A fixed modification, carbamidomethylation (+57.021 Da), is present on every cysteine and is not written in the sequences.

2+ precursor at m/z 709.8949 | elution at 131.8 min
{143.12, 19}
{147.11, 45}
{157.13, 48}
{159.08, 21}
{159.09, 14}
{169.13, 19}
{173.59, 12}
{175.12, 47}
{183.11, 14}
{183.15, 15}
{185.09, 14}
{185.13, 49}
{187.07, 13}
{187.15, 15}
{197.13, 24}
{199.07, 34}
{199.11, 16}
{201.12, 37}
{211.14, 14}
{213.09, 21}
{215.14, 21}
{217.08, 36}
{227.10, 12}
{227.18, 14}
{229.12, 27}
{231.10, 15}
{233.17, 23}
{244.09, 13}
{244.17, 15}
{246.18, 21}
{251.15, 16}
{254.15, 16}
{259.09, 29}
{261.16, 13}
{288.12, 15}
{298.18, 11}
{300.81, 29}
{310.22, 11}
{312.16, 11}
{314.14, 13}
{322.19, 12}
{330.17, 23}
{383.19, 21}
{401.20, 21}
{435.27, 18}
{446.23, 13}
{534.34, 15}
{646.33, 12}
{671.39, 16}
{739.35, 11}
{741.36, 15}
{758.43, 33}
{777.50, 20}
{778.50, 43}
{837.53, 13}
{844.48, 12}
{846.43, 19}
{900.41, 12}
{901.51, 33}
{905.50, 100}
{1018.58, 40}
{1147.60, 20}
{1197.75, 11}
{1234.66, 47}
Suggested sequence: ALSEIFSHVLFR, firm, 99%
Elemental formula: C67H103N17O17 | Calculated mass: 1417.7718 Da | Bond coverage: 9 of 11 | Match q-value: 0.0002 | Protein match: Phosphatidylinositol 3-kinase regulatory subunit alpha (Pik3r1, Q63787) | Residues: 263-274 | Taxon: Rattus norvegicus | Observed mass: 1417.775 Da
Ion assignments:
| m/z | ion |
|---|---|
| 157.13 | a2 |
| 175.12 | y1 |
| 185.13 | b2 |
| 244.17 | a3 |
| 254.15 | b3-H2O |
| 312.16 | internal LSE-H2O |
| 322.19 | y2 |
| 330.17 | internal LSE |
| 383.19 | b4-H2O |
| 401.20 | b4 |
| 435.27 | y3 |
| 534.34 | y4 |
| 671.39 | y5 |
| 758.43 | y6 |
| 905.50 | y7 |
| 1018.58 | y8 |
| 1234.66 | y10 |

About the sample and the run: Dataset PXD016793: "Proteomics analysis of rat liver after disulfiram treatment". The sample was taken from Rattus norvegicus. Experimental condition: strain: Sprague-Dawley; material: liver; treatment: none (standard diet alone); dose: 0 mg/kg body weight; medium: standard diet; time: 12 weeks. Digestion: trypsin. Instrument = Q Exactive; fragmentation = HCD.